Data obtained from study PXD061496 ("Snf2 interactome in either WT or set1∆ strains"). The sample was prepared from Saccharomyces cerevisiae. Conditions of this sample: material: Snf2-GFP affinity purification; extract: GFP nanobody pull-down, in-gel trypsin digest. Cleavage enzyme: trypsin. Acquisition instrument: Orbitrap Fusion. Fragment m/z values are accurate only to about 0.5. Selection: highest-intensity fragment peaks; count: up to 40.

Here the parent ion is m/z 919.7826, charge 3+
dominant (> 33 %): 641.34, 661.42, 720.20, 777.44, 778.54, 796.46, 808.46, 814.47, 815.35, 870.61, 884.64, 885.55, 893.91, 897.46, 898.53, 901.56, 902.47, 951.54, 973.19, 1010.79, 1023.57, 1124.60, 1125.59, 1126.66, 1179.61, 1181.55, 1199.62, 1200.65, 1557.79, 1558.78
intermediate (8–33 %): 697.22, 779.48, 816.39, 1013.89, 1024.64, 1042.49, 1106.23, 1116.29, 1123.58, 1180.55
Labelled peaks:
1023.57: y9
1124.60: y10
1116.29: y20++
1013.89: y18-NH3++
697.22: b7-H2O
808.46: b15-H2O++
814.47: b8 or y14++
1024.64: y9 isotope
1125.59: y10 isotope
Best hit: DVLAQTSVTTNFNEITN(+0.98)TDETITTK
Match confidence: low, 40%
Precursor neutral mass: 2756.326 Da